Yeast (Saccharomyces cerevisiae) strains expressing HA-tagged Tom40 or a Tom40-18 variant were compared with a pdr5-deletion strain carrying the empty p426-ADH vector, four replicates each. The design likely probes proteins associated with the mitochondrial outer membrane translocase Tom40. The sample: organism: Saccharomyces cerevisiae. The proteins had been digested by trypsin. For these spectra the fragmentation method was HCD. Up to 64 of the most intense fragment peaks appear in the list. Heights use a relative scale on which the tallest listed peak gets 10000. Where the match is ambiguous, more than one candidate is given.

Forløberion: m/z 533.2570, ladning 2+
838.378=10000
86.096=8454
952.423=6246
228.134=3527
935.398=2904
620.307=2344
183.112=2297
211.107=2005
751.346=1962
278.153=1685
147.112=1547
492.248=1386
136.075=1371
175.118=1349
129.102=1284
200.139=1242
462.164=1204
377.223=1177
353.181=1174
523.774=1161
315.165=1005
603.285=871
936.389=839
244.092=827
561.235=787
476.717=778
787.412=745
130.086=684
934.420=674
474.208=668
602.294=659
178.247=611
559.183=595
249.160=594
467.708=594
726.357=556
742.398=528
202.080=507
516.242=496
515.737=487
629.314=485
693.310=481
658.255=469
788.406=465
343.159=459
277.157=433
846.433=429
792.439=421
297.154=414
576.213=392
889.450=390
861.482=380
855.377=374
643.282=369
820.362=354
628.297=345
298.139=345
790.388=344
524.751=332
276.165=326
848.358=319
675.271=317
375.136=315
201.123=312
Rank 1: INSMQDVMK
Match probability: 99%
Modified residues: none
Molecular formula: C43H76N12O15S2
Calculated mass: 1064.4995 Da
Intensity explained: 71%
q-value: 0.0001
Peaks accounted for: 86.096: imm L/I, 129.102: y1-H2O, 130.086: y1-NH3, 147.112: y1, 200.139: a2, 202.080: internal NS, 211.107: b2-NH3, 228.134: b2, 244.092: internal QD, 278.153: y2, 297.154: b3-H2O, 298.139: b3-NH3, 315.165: b3, 343.159: internal QDV, 377.223: y3, 462.164: internal SMQD, 467.708: y8-H2O++, 476.717: y8++, 492.248: y4, 602.294: y5-H2O, 603.285: y5-NH3, 620.307: y5, 751.346: y6, 820.362: y7-H2O, 838.378: y7, 935.398: y8-NH3, 952.423: y8